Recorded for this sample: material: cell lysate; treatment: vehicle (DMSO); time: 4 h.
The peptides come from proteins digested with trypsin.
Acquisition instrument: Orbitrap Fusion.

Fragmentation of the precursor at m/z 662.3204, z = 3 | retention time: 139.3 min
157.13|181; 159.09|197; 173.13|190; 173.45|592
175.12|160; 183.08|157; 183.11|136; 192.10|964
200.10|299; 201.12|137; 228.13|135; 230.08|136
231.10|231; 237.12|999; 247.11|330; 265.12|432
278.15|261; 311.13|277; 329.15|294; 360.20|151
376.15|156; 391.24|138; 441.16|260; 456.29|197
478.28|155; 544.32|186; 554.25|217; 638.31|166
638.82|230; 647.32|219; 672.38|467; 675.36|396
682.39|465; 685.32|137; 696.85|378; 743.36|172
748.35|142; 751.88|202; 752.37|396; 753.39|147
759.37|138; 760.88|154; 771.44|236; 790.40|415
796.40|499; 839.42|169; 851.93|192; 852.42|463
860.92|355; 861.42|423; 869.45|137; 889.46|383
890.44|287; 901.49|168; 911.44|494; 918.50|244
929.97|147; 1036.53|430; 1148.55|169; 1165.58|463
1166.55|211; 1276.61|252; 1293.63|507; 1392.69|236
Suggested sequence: YTEAQVQEFVDHFIMK
Confidence: confident
Modified residues: none
Monoisotopic mass: 1983.9400 Da
Share of listed intensity explained: 60%
Bonds covered: 13 of 15
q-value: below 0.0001
Observed mass: 1983.939 Da
Stretches of unproven order: H12-F13, M15-K16
Assigned peaks: 200.10 = int(AQ); 228.13 = int(QV); 231.10 = int(TE); 237.12 = a2; 247.11 = b2-H2O; 265.12 = b2; 278.15 = y2; 311.13 = int(EAQ-H2O); 329.15 = int(EAQ); 376.15 = b3-H2O; 391.24 = y3; 638.31 = y10-H2O(2+); 638.82 = y10-NH3(2+); 647.32 = y10(2+); 675.36 = y5; 696.85 = y11(2+); 751.88 = y12-H2O(2+); 752.37 = y12-NH3(2+); 760.88 = y12(2+); 790.40 = y6; 796.40 = y13(2+); 851.93 = y14-H2O(2+); 852.42 = y14-NH3(2+); 860.92 = y14(2+); 861.42 = y14(2+) 13C; 889.46 = y7; 911.44 = y15(2+); 1036.53 = y8; 1148.55 = y9-NH3; 1165.58 = y9; 1276.61 = y10-NH3; 1293.63 = y10; 1392.69 = y11